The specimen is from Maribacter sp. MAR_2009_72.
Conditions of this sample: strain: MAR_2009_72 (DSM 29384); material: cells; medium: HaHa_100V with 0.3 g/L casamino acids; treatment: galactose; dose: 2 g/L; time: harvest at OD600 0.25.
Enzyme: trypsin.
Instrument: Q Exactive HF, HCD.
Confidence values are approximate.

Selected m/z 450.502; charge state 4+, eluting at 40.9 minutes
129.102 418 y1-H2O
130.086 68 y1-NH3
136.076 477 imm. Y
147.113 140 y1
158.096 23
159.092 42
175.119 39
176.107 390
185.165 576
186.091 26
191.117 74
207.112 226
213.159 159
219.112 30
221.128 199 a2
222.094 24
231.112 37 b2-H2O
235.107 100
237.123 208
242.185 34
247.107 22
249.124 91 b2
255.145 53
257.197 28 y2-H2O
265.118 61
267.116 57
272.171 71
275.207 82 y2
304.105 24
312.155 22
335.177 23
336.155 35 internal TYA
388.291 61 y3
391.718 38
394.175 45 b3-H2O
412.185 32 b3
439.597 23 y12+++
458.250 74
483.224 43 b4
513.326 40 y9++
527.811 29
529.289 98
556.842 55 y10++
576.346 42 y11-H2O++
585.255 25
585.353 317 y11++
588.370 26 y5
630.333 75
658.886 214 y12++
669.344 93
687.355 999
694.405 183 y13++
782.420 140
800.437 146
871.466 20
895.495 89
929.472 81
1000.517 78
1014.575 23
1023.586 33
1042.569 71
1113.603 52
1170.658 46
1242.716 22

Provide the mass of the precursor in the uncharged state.
Result 1797.979 Da; calc: (m/z − 1.00728) × 4.

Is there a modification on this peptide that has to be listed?
Nope.

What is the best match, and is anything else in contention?
1. FTYAFGSARPIAEIKK: almost certain
Probably mixed in: VLGTAWPR, 2+, precursor 450.26. Ions: y1 175.12; b2 213.16; y2 272.17; y3 458.25; y4 529.29; y5 630.33; y6 687.36; y7 800.44